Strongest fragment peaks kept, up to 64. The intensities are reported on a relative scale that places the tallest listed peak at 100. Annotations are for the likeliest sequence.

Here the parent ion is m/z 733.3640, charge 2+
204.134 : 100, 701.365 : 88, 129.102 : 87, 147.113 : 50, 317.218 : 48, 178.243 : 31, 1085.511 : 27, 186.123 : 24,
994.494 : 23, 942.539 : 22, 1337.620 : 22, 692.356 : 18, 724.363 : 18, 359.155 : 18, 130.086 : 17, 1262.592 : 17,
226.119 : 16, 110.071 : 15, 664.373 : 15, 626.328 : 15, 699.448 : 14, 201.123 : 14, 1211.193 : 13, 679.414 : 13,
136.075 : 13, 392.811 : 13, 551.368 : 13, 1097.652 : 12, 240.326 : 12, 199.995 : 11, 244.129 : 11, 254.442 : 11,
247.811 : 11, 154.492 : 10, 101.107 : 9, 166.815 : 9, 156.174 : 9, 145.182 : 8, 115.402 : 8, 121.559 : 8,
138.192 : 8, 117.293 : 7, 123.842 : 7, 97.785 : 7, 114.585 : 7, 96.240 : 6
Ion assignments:
  147.113 y1+ +K
  204.134 y2+ +G
  317.218 y3+ +L
  664.373 y6+ +M[+15.9949]SL
  994.494 y9+ +DNT
  1337.620 y12+ +DDL
  244.129 b2+ +KD
  359.155 b3+ +D
  1262.592 b11+
  129.102 y1-H2O+
  130.086 y1-NH3+
  186.123 y2-H2O+
  226.119 b2-H2O+
  1085.511 b10-CH4SO+
  101.107 a1+
  701.365 parent-CH4SO++
  724.363 parent-H2O++
Rank 1: KDDLDNTM[+15.9949]SLLGK (0.99)
Monoisotopic mass: 1464.7130 Da | Mass error: +0.3 ppm | Share of listed intensity explained: 63% | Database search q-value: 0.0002 | Observed mass: 1464.713 Da | Specificity: one end was not made by the enzyme | Order not shown by the fragments: D5-T7, M8-L10

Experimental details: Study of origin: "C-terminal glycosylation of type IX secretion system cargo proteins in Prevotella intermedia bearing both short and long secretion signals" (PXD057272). The sample under study is from Prevotella intermedia ATCC 25611 = DSM 20706. Sample conditions: strain: ATCC 25611; medium: brain-heart infusion and tryptic soy broth with hemin, vitamin K and cysteine; time: 24 h growth. The proteins were cleaved with trypsin. Recorded on Orbitrap Fusion Lumos.